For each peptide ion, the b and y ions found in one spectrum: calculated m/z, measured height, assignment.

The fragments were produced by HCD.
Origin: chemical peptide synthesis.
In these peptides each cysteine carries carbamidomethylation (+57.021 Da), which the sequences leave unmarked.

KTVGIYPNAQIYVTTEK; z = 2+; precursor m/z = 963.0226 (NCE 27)
147.113 4 y1
230.150 4 b2
276.155 4 y2
329.218 9 b3
377.203 9 y3
478.251 22 y4
499.324 39 b5
577.319 9 y5
632.333 4 y11^2
662.387 48 b6
674.867 4 b12^2
713.864 4 y12^2
740.383 17 y6
853.467 9 y7
981.525 9 y8
1072.579 4 b10
1185.663 9 b11
1263.658 100 y11
1348.726 9 b12
1426.721 52 y12
1447.794 9 b13
1539.805 4 y13
1596.827 13 y14
1695.895 4 y15

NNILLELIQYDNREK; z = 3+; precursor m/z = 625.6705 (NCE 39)
147.113 17 y1
229.093 100 b2
342.177 33 b3
412.698 3 y6^2
432.257 3 y3
455.261 6 b4
476.728 9 y7^2
533.270 12 y8^2
546.299 78 y4
589.812 9 y9^2
654.333 13 y10^2
661.326 34 y5
710.875 10 y11^2
767.417 7 y12^2
824.390 73 y6
952.448 99 y7
1065.532 53 y8
1178.616 26 y9
1307.659 18 y10
1420.743 6 y11

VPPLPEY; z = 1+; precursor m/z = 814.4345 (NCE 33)
197.128 24 b2
294.181 16 b3
311.124 3 y2
407.265 9 b4
408.177 100 y3
521.261 5 y4
618.313 17 y5

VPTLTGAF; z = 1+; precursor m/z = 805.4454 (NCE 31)
166.086 15 y1
197.128 47 b2
237.123 13 y2
298.176 100 b3
411.260 77 b4
508.277 26 y5
512.308 44 b5
569.329 33 b6
640.366 54 b7
706.377 63 y7

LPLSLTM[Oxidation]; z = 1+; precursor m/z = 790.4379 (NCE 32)
166.053 81 y1
211.144 79 b2
267.101 95 y2
324.228 33 b3
380.185 17 y3
411.260 100 b4
467.217 23 y4
524.344 26 b5
625.392 22 b6
677.354 44 y6

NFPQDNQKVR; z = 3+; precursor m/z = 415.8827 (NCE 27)
175.119 6 y1
262.119 6 b2
274.187 3 y2
322.696 2 y5^2
380.209 3 y6^2
402.282 2 y3
444.238 12 y7^2
492.765 100 y8^2
566.299 2 y9^2
644.384 3 y5
759.411 14 y6
887.469 6 y7

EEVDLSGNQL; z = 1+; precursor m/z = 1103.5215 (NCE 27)
259.092 46 b2
260.160 41 y2
358.161 33 b3
374.203 26 y3
431.225 17 y4
473.188 71 b4
518.257 100 y5
586.272 84 b5
631.341 50 y6
673.304 63 b6
730.325 24 b7
746.368 27 y7
844.368 59 b8
845.436 14 y8
972.427 94 b9